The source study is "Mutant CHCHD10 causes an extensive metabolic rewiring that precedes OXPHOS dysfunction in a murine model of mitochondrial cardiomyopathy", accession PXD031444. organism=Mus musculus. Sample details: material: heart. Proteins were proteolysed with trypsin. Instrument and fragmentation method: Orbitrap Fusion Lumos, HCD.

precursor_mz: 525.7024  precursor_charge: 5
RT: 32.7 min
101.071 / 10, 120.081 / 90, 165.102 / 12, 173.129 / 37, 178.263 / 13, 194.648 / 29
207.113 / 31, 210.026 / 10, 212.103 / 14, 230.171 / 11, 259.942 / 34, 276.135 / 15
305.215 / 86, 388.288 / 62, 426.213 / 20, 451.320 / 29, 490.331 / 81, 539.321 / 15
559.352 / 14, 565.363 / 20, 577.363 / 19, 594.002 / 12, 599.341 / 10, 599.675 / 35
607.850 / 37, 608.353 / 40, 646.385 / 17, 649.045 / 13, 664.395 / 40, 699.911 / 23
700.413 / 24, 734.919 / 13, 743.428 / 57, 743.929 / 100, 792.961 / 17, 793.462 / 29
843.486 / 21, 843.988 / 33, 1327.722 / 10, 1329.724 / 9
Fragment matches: imm(Q) = 101.071, imm(F) = 120.081, FQ internal = 276.135, cleaved tag = 305.215, y1 = 451.320, b2 = 490.331, y6^2+ = 539.321, b3-H2O = 559.352, y2 = 565.363, b3 = 577.363, y7-NH3^2+ = 599.341, y7^2+ = 607.850, y7^2+ isotope = 608.353, b4-H2O = 646.385, b4 = 664.395, y9^2+ = 699.911, y9^2+ isotope = 700.413, y10-NH3^2+ = 734.919, y10^2+ = 743.428, y10^2+ isotope = 743.929, y11^2+ = 792.961, y11^2+ isotope = 793.462, y12^2+ = 843.486, y12^2+ isotope = 843.988
Sequences that fit:
1) K[+304.2071]GSSFQTVSALHRENLNK[+304.2071] [99%]
Calculated mass: 2623.4691 Da; Share of listed intensity explained: 70%; Precursor neutral mass: 2623.476 Da